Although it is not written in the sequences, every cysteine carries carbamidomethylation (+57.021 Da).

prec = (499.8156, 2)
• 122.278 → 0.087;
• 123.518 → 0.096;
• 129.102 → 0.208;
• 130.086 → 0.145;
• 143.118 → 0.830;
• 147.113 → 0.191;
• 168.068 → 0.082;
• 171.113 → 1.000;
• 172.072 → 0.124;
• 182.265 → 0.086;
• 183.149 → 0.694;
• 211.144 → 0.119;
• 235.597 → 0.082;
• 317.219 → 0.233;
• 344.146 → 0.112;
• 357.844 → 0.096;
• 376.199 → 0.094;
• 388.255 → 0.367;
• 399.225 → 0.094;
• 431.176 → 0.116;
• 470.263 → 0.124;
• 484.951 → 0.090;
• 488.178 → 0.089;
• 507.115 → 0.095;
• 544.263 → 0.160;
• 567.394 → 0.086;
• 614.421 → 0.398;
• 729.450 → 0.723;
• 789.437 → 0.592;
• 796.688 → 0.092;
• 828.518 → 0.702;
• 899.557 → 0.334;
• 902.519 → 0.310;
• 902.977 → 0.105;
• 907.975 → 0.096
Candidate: VAVDIIAGLK (prob. 99%)
Modified residues: none; Molecular formula: C46H83N11O13; Calculated mass: 997.6172 Da; Backbone bonds with an ion: 7 of 9; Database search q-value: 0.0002; Source protein: Paired amphipathic helix protein Sin3a-like (LOC113506650, A0A7E5WWP7); Taxon: Trichoplusia ni; Observed mass: 997.617 Da; Residues the ladder does not order: G8-L9
Marked peaks: 147.113 is y1, 317.219 is y3, 388.255 is y4, 614.421 is y6, 729.450 is y7, 828.518 is y8, 899.557 is y9, 171.113 is b2, 129.102 is y1-H2O, 130.086 is y1-NH3, 143.118 is a2, 399.225 is int. AVDI

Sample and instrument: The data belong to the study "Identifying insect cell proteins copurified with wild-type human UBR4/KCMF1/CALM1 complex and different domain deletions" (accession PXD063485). Sample from Trichoplusia ni. Sample conditions: strain: High Five cells; material: purified recombinant human UBR4/KCMF1/CALM1 complex with copurified insect proteins; extract: HisTrap affinity and size-exclusion purification. Digested with trypsin. MS2 spectra: HCD, acquired on Orbitrap Exploris 480.